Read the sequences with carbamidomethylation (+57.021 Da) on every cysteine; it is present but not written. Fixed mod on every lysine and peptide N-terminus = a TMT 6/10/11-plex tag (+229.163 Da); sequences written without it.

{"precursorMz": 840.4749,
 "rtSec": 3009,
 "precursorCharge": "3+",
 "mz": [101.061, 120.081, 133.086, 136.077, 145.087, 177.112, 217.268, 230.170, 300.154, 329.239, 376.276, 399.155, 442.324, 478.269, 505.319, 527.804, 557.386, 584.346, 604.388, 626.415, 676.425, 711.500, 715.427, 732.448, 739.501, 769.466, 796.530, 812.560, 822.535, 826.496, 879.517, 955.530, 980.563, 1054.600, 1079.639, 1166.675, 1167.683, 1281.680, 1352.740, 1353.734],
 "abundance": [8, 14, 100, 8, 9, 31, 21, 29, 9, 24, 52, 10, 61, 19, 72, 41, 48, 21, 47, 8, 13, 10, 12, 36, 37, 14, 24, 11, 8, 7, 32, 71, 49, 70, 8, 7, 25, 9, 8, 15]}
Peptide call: TILPDGEVIADSVTFQVEK (very strong, 99%)
Mods: only the fixed ones
Calculated monoisotopic mass: 2518.3936 Da
Error: +3.7 ppm
Cleavages seen: 15 of 18
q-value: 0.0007
From protein: Murinoglobulin-1 (Mug1, Q03626)
Residues: 544-562
Species: Rattus norvegicus
Observed mass: 2518.403 Da
Labelled peaks: 120.081 [immonium F], 230.170 [tag ion], 300.154 [internal IAD], 376.276 [y1], 399.155 [internal PDGE], 505.319 [y2], 557.386 [b3], 604.388 [y3], 715.427 [y4-NH3], 732.448 [y4], 769.466 [b5], 826.496 [b6], 879.517 [y5], 955.530 [b7], 980.563 [y6], 1054.600 [b8], 1079.639 [y7], 1166.675 [y8], 1167.683 [b9], 1281.680 [y9], 1352.740 [y10], 1353.734 [b11]

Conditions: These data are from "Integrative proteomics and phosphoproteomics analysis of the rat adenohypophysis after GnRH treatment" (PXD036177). Derived from Rattus norvegicus. The protein sample was treated with trypsin for digestion. Spectra from Q Exactive HF, fragmentation method HCD.